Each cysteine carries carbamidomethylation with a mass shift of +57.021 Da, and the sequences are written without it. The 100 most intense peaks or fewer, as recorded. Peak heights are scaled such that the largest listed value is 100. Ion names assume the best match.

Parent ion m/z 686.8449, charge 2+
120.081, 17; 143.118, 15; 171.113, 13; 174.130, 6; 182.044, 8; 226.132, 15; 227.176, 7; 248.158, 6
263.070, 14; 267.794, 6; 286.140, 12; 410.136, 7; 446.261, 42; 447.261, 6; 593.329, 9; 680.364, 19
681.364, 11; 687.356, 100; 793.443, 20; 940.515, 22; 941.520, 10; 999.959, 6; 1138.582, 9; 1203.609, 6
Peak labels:
- 248.158: y2
- 446.261: y4
- 593.329: y5
- 680.364: y6
- 793.443: y7
- 940.515: y8
- 120.081: Imm-F
- 447.261: y4 iso1
- 681.364: y6 iso1
- 941.520: y8 iso1
Match: ERM(+15.99)FLSFPTTK
Estimated probability: 0.90
Modified residues: oxidation on M3 | Formula: C62H97N15O18S | Theoretical neutral mass: 1371.6857 Da | Error: -7.6 ppm | Share of listed intensity explained: 42% | Cleavages seen: 6 of 10 | Neutral mass: 1371.675 Da | Cleavage: one end was not made by the enzyme

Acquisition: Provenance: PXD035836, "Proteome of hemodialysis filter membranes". The sample was obtained from Homo sapiens. Conditions of this sample: material: hemodialysis membrane eluate; clinical group: end stage renal disease; treatment: hemodialysis; extract: chaotropic buffer elution; time: day 9; method: Orbitrap Exploris 480 with FAIMS. The proteins had been digested by trypsin. Acquired with HCD fragmentation.